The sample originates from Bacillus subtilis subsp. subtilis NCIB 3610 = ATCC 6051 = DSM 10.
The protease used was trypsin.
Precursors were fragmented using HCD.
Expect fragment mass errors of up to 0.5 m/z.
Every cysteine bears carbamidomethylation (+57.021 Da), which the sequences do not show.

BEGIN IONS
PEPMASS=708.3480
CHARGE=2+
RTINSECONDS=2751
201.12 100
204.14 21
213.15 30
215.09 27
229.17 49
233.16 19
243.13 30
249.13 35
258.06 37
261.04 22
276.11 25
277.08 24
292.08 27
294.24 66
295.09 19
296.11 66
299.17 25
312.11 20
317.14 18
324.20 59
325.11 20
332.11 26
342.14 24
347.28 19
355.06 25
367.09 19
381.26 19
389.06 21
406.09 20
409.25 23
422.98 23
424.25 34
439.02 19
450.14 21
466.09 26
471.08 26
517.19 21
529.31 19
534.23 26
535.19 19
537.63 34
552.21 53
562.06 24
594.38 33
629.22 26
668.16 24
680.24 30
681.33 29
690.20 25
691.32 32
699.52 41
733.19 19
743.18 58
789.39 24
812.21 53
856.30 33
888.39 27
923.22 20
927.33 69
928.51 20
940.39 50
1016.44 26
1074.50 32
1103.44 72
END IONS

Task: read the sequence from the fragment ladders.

The 2+ precursor at m/z 708.3480 corresponds to a neutral mass of 1414.681 Da.

Take water plus a proton (19.018) as the start and read the y series from the C-terminus:
y2 294.24: +275.22 = maybe C(+57.02) + D, or F + K/Q, or K/Q + M(+15.99); order not shown
y3 409.25: +115.01 = D
y4 466.09: +56.84 = G
y5 629.22: +163.13 = Y
y6 743.18: +113.96 = N
y7 856.30: +113.12 = L/I
y8 927.33: +71.03 = A
y9 1074.50: +147.17 = maybe F, or M(+15.99)
Last y ion to MH+: 341.19 = an open gap

b ladder, starting at 1.007 for a proton, read from the N-terminus:
b2 229.17: +228.16 = maybe D + L/I, or E + V, or M + P, or N + N; order not shown
b3 342.14: +112.97 = L/I

The steps fix <228.16>L<147.17>ALNYGD<275.22>, where a mass stands for residues that they leave open. Each L may be isoleucine.

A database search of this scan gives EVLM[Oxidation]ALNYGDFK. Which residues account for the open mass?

The gap of 228.16 is EV, calculated 228.111.
The gap of 147.17 is M[Oxidation], calculated 147.035.
The gap of 275.22 is FK, calculated 275.163.
Its calculated mass is 1414.680 Da, and the precursor gives 1414.681.

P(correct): 99%
Identified fragments:
294.24: y2+
409.25: y3+
466.09: y4+
629.22: y5+
743.18: y6+
856.30: y7+
927.33: y8+
1074.50: y9+
537.63: y9++
594.38: y10++
229.17: b2+
342.14: b3+
276.11: y2-H2O+
324.20: b3-H2O+
471.08: b4-H2O+
201.12: a2+
699.52: precursor-H2O++
928.51: y8+ M+1